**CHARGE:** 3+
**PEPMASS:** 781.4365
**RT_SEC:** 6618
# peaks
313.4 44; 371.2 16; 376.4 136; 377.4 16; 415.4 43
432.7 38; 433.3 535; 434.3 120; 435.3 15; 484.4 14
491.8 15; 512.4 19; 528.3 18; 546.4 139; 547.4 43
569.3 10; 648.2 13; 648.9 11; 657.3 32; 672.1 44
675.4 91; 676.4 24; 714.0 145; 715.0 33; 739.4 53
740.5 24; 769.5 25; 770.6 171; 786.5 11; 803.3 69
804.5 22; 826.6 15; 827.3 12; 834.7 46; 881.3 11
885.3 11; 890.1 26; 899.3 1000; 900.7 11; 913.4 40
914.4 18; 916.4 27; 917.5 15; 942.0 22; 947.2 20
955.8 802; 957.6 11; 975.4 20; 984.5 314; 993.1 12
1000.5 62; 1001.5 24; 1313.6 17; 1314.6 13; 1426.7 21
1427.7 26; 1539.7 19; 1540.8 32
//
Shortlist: {"[TMT6plex]-GPGAGGLSSSPSEILQELGK[TMT6plex]": "99%"}
Formula: C96[13C]8H174N24[15N]2O34; Precursor mass error: -0.8 ppm; Bond coverage: 10 of 19; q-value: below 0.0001; Protein: Glutaminase kidney isoform, mitochondrial (Gls, D3Z7P3); Neutral mass: 2341.288 Da
Fragment annotation:
* 376.4 = y1
* 433.3 = y2
* 546.4 = y3
* 675.4 = y4
* 672.1 = y10 2+
* 569.3 = b5
* 739.4 = b7
* 913.4 = b9
* 1000.5 = b10
* 1426.7 = b14
* 714.0 = b14 2+
* 770.6 = b15 2+
* 834.7 = b16 2+
* 899.3 = b17 2+
* 955.8 = b18 2+
* 984.5 = b19 2+
* 890.1 = b17-H2O 2+
* 377.4 = y1 iso1
* 434.3 = y2 iso1
* 547.4 = y3 iso1
* 676.4 = y4 iso1
* 740.5 = b7 iso1
* 914.4 = b9 iso1
* 1001.5 = b10 iso1

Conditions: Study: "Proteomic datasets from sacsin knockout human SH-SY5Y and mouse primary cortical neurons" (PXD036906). The sample comes from Mus musculus. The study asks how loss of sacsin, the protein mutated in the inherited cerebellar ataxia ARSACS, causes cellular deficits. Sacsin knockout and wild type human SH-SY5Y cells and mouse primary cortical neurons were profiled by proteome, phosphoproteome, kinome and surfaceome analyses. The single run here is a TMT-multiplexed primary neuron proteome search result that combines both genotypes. Enzyme: trypsin. Acquired with CID fragmentation. Fragment m/z values are accurate only to about 0.5.